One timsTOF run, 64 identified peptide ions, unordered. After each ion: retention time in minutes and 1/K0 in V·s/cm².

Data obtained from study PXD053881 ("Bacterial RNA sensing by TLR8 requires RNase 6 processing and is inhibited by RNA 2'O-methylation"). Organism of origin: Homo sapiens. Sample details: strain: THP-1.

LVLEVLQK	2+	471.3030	55.8	0.808
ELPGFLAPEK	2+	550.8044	58.6	0.862
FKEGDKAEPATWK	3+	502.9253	14.2	0.836
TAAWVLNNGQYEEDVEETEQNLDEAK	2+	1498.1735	80.4	1.400
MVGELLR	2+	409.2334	35.1	0.759
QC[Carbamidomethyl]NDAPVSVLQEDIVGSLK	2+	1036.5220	84.5	1.195
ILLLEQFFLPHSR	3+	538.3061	87.6	0.843
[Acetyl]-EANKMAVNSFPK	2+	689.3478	37.6	0.994
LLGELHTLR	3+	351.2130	36.1	0.738
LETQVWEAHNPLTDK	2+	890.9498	56.6	1.129
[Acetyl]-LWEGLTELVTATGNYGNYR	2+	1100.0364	95.0	1.203
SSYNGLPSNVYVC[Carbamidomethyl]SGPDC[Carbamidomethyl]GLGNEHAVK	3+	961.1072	56.9	1.009
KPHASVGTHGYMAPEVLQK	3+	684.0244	24.5	0.966
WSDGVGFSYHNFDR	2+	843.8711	56.3	1.062
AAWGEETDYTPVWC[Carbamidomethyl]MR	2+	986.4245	76.2	1.121
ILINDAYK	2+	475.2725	33.1	0.848
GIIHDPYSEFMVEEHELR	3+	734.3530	68.4	0.986
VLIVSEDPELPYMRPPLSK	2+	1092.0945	75.5	1.266
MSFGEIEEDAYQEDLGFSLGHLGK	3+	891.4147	86.5	1.105
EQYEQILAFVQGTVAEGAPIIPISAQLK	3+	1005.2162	95.2	1.084
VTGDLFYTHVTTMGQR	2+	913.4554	56.4	1.136
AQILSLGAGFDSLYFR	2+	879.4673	87.4	1.115
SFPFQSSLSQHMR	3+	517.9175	55.1	0.802
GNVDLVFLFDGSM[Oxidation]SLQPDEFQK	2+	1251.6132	89.2	1.305
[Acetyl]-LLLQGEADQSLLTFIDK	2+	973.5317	94.3	1.163
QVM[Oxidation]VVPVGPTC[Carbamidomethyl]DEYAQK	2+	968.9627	47.3	1.137
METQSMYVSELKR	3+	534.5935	35.9	0.826
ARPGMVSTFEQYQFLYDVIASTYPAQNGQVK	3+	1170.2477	91.1	1.112
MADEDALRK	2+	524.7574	8.8	0.847
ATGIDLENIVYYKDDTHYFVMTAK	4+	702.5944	79.8	0.946
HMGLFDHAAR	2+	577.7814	17.5	0.919
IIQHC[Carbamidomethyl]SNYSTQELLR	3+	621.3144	35.2	0.835
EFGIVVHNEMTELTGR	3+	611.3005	68.6	0.821
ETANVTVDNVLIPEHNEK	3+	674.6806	50.0	0.933
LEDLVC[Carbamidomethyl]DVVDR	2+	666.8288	63.2	0.964
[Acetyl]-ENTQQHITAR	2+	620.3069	7.8	0.915
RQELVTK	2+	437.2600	3.1	0.765
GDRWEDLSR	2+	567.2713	22.4	0.876
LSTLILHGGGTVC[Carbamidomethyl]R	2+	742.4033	37.4	1.054
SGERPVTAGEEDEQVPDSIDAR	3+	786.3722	36.0	0.883
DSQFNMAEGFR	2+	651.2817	54.2	0.917
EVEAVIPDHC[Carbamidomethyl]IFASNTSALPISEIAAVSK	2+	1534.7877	85.2	1.507
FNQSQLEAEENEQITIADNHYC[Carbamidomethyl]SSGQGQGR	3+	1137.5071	58.9	1.052
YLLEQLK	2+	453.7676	46.9	0.826
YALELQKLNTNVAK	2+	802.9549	57.5	1.118
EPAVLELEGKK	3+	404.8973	31.7	0.732
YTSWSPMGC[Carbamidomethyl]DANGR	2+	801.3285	41.0	1.003
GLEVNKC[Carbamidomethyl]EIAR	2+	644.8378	20.1	0.960
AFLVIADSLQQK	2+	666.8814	69.9	0.975
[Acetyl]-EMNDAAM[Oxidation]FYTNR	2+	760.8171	53.5	1.009
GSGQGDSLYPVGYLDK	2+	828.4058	61.2	1.052
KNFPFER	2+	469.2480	22.2	0.807
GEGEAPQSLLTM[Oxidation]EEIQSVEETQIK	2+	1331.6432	76.8	1.330
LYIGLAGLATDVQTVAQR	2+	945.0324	85.6	1.169
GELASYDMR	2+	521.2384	26.8	0.859
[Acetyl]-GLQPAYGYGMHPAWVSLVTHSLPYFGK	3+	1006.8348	84.0	1.026
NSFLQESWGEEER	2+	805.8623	58.5	1.034
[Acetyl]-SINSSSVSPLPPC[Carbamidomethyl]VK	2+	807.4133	11.7	1.043
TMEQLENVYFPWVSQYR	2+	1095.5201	87.9	1.221
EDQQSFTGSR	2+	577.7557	9.5	0.856
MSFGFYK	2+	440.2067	52.8	0.762
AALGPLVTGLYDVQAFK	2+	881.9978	86.5	1.135
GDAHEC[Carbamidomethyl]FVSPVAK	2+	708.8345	23.4	0.965
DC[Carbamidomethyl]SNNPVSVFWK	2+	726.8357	74.0	0.969